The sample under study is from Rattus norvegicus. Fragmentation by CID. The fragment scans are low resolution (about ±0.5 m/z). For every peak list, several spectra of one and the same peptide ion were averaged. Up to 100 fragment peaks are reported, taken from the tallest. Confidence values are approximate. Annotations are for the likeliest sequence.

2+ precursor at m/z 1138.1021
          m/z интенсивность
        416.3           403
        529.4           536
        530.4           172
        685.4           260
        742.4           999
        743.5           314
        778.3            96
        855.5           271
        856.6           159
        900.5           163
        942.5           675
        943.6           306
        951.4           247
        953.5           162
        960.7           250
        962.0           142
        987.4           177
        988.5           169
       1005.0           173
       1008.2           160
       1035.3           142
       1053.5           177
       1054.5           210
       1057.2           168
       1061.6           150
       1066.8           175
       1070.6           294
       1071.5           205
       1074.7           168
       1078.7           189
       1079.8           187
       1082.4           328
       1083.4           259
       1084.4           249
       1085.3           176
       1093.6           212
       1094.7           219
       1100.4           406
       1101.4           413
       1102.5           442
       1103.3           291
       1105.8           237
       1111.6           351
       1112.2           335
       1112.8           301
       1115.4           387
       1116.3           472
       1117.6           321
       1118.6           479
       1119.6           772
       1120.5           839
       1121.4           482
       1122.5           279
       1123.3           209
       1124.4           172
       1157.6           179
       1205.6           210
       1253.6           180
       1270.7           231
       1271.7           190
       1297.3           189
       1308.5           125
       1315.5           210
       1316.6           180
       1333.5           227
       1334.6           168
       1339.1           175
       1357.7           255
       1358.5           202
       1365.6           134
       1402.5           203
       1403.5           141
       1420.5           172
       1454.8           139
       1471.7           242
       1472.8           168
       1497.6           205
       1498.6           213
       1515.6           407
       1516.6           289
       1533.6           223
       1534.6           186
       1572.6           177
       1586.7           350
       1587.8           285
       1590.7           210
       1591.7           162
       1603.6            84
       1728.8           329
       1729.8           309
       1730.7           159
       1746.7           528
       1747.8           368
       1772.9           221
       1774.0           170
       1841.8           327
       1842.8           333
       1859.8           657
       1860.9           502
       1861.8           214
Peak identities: 416.3: y3, 529.4: y4, 685.4: y6, 742.4: y7, 855.5: y8, 942.5: y9, 1070.6: y10, 1157.6: y11, 1270.7: y12, 1357.7: y13, 1471.7: y14, 1586.7: y15, 1772.9: y17, 960.7: y18 2+, 1118.6: b10, 1205.6: b11, 1333.5: b12, 1420.5: b13, 1533.6: b14, 1590.7: b15, 1746.7: b17, 1859.8: b18, 1053.5: y10-NH3, 1454.8: y14-NH3, 900.5: b8-H2O, 987.4: b9-H2O, 1315.5: b12-H2O, 1728.8: b17-H2O, 530.4: y4 13C, 743.5: y7 13C, 856.6: y8 13C, 943.6: y9 13C, 1071.5: y10 13C, 1271.7: y12 13C, 1334.6: b12 13C, 1358.5: y13 13C, 1472.8: y14 13C, 1534.6: b14 13C, 1587.8: y15 13C, 1591.7: b15 13C, 1729.8: b17-H2O 13C, 1747.8: b17 13C, 1774.0: y17 13C, 1860.9: b18 13C
Proposed sequence: ELLFSVDNSISQSIGGVILFH
Confidence: 0.99
PTMs: none
Molecular formula: C104H163N25O32
Share of listed intensity explained: 47%
Protein match: Fructose-bisphosphate aldolase B (Aldob, P00884)
Species: Rattus norvegicus
Stretches of unproven order: E1-L3, S5-V6, G16-V17, L19-H21